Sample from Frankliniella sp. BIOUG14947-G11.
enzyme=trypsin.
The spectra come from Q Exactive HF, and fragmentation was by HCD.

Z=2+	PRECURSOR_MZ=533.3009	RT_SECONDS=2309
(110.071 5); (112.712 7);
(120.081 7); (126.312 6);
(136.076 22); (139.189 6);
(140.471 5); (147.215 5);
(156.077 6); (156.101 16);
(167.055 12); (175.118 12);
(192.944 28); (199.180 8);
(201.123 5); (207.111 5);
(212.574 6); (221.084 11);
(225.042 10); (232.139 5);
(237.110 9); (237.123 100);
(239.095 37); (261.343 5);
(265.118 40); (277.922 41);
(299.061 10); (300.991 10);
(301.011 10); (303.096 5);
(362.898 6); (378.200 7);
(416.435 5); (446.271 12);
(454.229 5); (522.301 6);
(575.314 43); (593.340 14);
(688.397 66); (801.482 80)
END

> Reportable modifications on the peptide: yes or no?
Yes. Mods: lactylation on K6.

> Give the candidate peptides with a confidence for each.
TYLLEK(lac)AR
Match confidence: fairly confident, 90%
Other candidates: n/a

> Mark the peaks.
136.076: immonium Y
175.118: y1
237.123: a2
265.118: b2
378.200: b3
446.271: y3
575.314: y4
688.397: y5
801.482: y6

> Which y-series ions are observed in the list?
y1, y3, y4, y5 and y6.

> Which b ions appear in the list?
b2 and b3.

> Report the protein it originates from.
Myosin heavy chain, muscle isoform X5 (LOC113201709, A0A9C6XQK9, Frankliniella occidentalis), residues 267 to 274; the same sequence is also encoded elsewhere (other genes: 1).

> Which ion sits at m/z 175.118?
At m/z 175.118 the ion is y1, which denotes the last residue (R), charge 1+.